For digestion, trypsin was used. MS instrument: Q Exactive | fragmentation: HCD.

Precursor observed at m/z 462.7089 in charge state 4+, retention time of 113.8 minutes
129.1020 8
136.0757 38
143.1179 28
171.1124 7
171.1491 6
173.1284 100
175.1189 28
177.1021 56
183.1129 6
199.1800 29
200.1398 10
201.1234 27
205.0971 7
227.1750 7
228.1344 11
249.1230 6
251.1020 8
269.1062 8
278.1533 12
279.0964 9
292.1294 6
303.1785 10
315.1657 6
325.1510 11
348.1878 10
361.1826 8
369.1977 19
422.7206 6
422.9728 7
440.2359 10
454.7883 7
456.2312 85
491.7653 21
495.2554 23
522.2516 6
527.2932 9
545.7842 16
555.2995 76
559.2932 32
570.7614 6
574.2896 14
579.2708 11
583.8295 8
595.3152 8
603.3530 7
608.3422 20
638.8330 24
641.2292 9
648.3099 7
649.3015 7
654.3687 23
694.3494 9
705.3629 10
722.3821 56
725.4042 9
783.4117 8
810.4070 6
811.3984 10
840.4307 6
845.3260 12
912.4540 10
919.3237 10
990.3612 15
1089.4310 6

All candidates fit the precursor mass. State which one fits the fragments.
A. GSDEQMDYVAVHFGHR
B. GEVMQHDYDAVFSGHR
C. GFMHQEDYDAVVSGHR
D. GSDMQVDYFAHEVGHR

Candidate C. b and y ions matched: 2 for A, 3 for B, 10 for C and 2 for D.

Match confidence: 99%
Assignments: 136.0757 imm Y; 175.1189 y_1; 177.1021 a_2; 205.0971 b_2; 278.1533 y_5++; 292.1294 b_5-H2O++; 369.1977 y_3; 456.2312 y_4; 555.2995 y_5; 654.3687 y_6; 725.4042 y_7; 840.4307 y_8; 845.3260 b_7
Apparently also in the isolation window: SLNIFNSK [z=2] - 201.1234 b_2; 315.1657 b_3; 348.1878 y_3; 495.2554 y_4; 608.3422 y_5; 722.3821 y_6